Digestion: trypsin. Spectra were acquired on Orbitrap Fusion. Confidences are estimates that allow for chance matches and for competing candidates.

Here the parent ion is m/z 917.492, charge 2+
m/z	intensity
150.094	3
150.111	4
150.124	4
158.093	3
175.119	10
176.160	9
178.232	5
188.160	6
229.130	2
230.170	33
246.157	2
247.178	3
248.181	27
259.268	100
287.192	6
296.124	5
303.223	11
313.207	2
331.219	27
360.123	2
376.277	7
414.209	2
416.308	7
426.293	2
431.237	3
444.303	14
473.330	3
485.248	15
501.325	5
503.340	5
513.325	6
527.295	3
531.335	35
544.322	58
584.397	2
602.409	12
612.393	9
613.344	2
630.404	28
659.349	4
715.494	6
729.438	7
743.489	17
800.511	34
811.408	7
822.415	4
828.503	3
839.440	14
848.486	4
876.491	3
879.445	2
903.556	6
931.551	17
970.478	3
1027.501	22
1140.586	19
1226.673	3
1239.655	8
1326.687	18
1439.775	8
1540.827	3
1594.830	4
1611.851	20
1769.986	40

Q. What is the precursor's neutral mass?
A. Using (m/z − 1.00728) × 2, the mass is 1832.969 Da.

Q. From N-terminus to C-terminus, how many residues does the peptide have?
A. 15 amino acid residues.

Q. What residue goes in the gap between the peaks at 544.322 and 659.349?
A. The spacing comes out at 115.027. That corresponds to aspartate (D), residue mass 115.027.

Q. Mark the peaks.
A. y1+ at 175.119; y2+ at 246.157; y4+ at 431.237; y5+ at 544.322; y6+ at 659.349; b1+ at 331.219; b2+ at 444.303; b3+ at 531.335; b4+ at 630.404; b5+ at 743.489; b6+ at 800.511; b7+ at 931.551; y1-NH3+ at 158.093; y2-NH3+ at 229.130; y4-NH3+ at 414.209; y5-NH3+ at 527.295; y8-CH4SO+ at 839.440; y9-CH4SO+ at 970.478; y10-CH4SO+ at 1027.501; y11-CH4SO+ at 1140.586; y12-CH4SO+ at 1239.655; y13-CH4SO+ at 1326.687; y14-CH4SO+ at 1439.775; b2-H2O+ at 426.293; b3-H2O+ at 513.325; b4-H2O+ at 612.393; b10-CH4SO+ at 1226.673; a1+ at 303.223; a2+ at 416.308; a3+ at 503.340; a4+ at 602.409; a5+ at 715.494; a7+ at 903.556; internal-PM[Oxidation]D at 360.123; whole tag at 230.170

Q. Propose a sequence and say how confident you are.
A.
#1 [TMT6plex]-TISVIGMPM[Oxidation]DLGQAR, fairly high, 95%

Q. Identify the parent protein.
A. Arginase (rocF, P39138), residues 4 to 18.